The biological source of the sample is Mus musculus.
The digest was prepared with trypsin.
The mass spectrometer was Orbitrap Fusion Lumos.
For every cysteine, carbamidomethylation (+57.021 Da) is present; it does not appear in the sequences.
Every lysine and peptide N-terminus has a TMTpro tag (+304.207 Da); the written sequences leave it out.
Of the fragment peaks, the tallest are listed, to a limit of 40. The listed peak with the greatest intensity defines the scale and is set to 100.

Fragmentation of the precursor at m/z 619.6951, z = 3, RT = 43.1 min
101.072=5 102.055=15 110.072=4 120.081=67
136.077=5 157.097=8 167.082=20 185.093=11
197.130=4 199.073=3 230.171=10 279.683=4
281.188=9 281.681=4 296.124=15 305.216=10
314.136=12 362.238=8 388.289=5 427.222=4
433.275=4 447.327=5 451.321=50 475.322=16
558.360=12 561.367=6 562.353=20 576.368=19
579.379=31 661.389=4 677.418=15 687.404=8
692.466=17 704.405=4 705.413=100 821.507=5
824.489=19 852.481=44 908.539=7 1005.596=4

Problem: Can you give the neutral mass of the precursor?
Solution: The value is 1856.063 Da, the product of (m/z − 1.00728) and 3.

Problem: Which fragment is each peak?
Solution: 451.321 is y1 | 579.379 is y2 | 692.466 is y3 | 821.507 is y4 | 908.539 is y5 | 1005.596 is y6 | 362.238 is b1 | 475.322 is b2 | 576.368 is b3 | 705.413 is b4 | 852.481 is b5 | 561.367 is y2-H2O | 562.353 is y2-NH3 | 281.681 is y2-NH3^2 | 558.360 is b3-H2O | 687.404 is b4-H2O | 447.327 is a2 | 677.418 is a4 | 824.489 is a5 | 157.097 is internal PS-CO | 167.082 is internal PS-H2O | 185.093 is internal PS | 296.124 is internal PSE-H2O | 314.136 is internal PSE | 427.222 is internal PSEL | 101.072 is imm(Q) | 102.055 is imm(E) | 120.081 is imm(F) | 305.216 is cleaved tag

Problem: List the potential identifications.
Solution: GLTEFPSELQK, 0.99

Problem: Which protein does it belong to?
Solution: Leucine-rich repeat-containing protein 57 (Lrrc57, Q9D1G5), residues 25 to 35.

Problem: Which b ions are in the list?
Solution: b1, b2, b3, b4 and b5.

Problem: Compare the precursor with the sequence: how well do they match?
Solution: Error +5.1 ppm vs. calculated m/z 619.6920.

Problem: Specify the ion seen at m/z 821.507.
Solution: At m/z 821.507 the ion is y4, which denotes the last 4 residues (ELQK), charge 1+.